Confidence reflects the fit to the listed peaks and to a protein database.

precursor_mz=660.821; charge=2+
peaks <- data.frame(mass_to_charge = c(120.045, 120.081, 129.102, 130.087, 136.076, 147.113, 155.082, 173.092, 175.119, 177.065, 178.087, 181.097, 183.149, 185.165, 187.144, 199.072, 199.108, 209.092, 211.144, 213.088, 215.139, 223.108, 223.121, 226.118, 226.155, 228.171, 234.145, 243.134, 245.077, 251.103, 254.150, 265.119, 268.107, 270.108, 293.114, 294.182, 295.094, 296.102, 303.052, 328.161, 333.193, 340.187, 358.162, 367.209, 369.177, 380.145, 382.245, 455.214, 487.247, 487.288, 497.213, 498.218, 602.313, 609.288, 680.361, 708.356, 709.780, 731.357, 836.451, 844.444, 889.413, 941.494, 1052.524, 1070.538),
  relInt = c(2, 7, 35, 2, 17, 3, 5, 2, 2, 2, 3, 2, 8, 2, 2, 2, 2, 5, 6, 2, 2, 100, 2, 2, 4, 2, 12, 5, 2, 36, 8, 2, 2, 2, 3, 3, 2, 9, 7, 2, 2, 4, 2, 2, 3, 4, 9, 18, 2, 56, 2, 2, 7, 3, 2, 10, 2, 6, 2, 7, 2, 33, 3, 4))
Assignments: {"136.08": "Y immonium", "155.08": "internal-PG", "183.15": "internal-PL-CO", "211.14": "internal-PL", "213.09": "internal-DP", "215.14": "internal-LE-CO", "223.11": "a2", "228.17": "internal-VK", "234.15": "y2", "243.13": "internal-LE", "245.08": "internal-ED", "251.10": "b2", "254.15": "internal-PGV", "265.12": "internal-YE-CO", "270.11": "internal-DPG", "293.11": "internal-YE", "340.19": "internal-EPL", "358.16": "internal-LED", "369.18": "internal-DPGV", "380.15": "b3", "382.25": "internal-PGVK", "455.21": "internal-PLED", "487.29": "y5", "602.31": "y6", "609.29": "internal-PLEDPG", "731.36": "y7", "844.44": "y8", "941.49": "y9", "1052.52": "y10-H2O", "1070.54": "y10"}
Candidate: SYEPLEDPGVKS
Est. probability: 99%
Formula: C58H89N13O22
Calculated mass: 1319.6245 Da
Intensity explained: 74%
Cleavages seen: 7 of 11
Protein match: Transaldolase (TALDO1, P37837)
Location: 205-216
Species: Homo sapiens
Precursor neutral mass: 1319.627 Da
Termini: one end was not made by the enzyme

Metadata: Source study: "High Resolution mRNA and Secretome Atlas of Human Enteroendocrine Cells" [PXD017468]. The biological source of the sample is Homo sapiens. Conditions of this sample: material: organoid conditioned medium; treatment: forskolin; dose: 10 µM; time: 24 h secretion after 5 days differentiation; extract: 10 kDa filtrate, endogenous peptides. Digestion protease: trypsin. Instrument and fragmentation method: Q Exactive HF, HCD.